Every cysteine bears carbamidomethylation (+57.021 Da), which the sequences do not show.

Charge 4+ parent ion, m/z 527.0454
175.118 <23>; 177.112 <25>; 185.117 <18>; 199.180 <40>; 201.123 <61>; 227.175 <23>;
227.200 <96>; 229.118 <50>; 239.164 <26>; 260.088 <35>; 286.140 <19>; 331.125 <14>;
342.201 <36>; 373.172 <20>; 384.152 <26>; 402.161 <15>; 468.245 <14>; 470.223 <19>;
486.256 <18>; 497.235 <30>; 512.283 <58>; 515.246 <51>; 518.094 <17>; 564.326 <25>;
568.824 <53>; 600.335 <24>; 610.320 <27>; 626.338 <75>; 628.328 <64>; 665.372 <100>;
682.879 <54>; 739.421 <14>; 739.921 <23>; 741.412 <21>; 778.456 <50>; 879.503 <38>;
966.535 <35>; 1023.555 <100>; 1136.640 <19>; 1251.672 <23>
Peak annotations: 175.12 [y1 +R] | 564.33 [y4 +NFK] | 665.37 [y5 +T] | 778.46 [y6 +L] | 879.50 [y7 +T] | 966.54 [y8 +S] | 1023.56 [y9 +G] | 512.28 [y9++] | 1136.64 [y10 +L] | 568.82 [y10++] | 1251.67 [y11 +D] | 626.34 [y11++] | 682.88 [y12++ +I] | 739.42 [y13++ +I] | 402.16 [b5] | 515.25 [b6 +L] | 628.33 [b7 +I] | 741.41 [b8 +I] | 384.15 [b5-H2O] | 497.24 [b6-H2O] | 610.32 [b7-H2O] | 600.34 [a7] | 199.18 [internal-LI-CO] | 201.12 [internal-DL-CO] | 227.18 [internal-LI] | 229.12 [internal-DL] | 260.09 [internal-SGD] | 286.14 [internal-GDL] | 331.13 [internal-ASGD] | 342.20 [internal-DLI] | 373.17 [internal-SGDL] | 739.92 [y13++ 13C]
Plausible peptides:
1) AASGDLIIIDLGSTLTNFKR - 99%
Modified residues: none; Precursor mass error: -0.2 ppm; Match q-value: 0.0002; Neutral mass: 2104.152 Da

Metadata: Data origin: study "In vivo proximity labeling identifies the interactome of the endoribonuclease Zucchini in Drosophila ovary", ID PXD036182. Sample: Drosophila melanogaster. Conditions of this sample: material: ovary; extract: streptavidin-enriched biotinylated peptides. Proteins were digested with trypsin. The mass spectrometer used was Orbitrap Eclipse, with HCD as the fragmentation method.